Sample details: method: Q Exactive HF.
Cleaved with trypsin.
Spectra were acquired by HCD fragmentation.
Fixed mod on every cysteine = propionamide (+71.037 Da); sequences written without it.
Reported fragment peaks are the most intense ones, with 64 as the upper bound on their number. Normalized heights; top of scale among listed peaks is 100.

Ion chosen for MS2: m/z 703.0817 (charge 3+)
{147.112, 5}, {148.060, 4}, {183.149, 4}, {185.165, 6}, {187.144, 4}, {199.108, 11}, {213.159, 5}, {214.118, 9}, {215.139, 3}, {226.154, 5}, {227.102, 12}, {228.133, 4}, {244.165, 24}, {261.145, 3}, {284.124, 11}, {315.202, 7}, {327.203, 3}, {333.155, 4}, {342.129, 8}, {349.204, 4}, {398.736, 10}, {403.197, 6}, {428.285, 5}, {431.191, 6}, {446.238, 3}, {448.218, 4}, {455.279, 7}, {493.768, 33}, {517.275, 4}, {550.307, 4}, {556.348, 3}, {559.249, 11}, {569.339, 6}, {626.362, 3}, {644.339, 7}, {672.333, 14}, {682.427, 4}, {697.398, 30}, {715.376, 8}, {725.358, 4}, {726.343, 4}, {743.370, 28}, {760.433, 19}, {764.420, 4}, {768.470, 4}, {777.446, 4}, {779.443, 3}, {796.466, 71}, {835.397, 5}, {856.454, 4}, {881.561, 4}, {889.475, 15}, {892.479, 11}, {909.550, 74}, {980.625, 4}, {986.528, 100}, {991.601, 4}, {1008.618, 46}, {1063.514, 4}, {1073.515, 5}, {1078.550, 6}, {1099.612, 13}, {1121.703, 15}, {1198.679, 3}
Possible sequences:
1) KGGLNVGAVLVLPEGFQLAPK, 99%
Elemental formula: C98H163N25O26; Calculated monoisotopic mass: 2106.2201 Da; Mass error: +1.5 ppm; Share of listed intensity explained: 81%; Bonds covered: 14 of 20; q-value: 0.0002
Peak annotations: y1 +K 147.112, y2 +P 244.165, y3 +A 315.202, y4 +L 428.285, y5 +Q 556.348, y7 +GF 760.433, y8 +E 889.475, y9 +P 986.528, y9^2 493.768, y10 +L 1099.612, y10^2 550.307, y11 +V 1198.679, b6 569.339, b7 +G 626.362, b8 +A 697.398, b8^2 349.204, b9 +V 796.466, b9^2 398.736, b10 +L 909.550, b10^2 455.279, b11 +V 1008.618, b12 +L 1121.703, y2-18 226.154, b9-17 779.443, a9 768.470, a10 881.561, a11 980.625, int VL-28 185.165, int PE-28 199.108, int VL 213.159, int NV 214.118, int PE 227.102, int LN 228.133, int PEG 284.124, int LNV 327.203, int GFQ 333.155, int PEGF 431.191, int GFQL 446.238, int PEGFQ 559.249, int PEGFQL 672.333